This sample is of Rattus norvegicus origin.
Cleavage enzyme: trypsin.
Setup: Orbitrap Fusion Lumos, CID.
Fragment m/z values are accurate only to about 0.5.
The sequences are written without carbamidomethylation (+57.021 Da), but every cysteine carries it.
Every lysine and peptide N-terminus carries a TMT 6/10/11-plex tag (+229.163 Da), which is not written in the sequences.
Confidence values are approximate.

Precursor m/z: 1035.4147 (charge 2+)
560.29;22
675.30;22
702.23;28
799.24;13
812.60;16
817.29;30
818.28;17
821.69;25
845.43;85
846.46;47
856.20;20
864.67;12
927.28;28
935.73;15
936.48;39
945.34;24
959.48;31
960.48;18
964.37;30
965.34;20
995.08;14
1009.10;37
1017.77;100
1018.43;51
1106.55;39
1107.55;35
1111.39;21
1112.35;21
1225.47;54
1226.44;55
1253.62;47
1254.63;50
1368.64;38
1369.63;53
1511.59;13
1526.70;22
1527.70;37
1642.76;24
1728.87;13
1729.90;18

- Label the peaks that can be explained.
  y6 at 702.23, y7 at 817.29, y8 at 964.37, y9 at 1111.39, y10 at 1225.47, b3 at 560.29, b4 at 675.30, b6 at 845.43, b7 at 959.48, b8 at 1106.55, b9 at 1253.62, b10 at 1368.64, b12 at 1526.70, b14 at 1728.87, y7-18 at 799.24, y7 isotope at 818.28, b6 isotope at 846.46, b7 isotope at 960.48, y8 isotope at 965.34

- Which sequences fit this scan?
  NSEDGLNM(+15.99)FDGTDSCY
Conf.: 0.99
Lower-ranked matches: none close

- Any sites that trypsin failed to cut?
  Missed cleavages: none.

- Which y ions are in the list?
  y6, y7, y8, y9 and y10.

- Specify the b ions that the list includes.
  b3, b4, b6, b7, b8, b9, b10, b12 and b14.

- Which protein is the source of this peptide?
  1,4-alpha-glucan branching enzyme (Gbe1, A0A0G2JTB2), residues 295 to 310.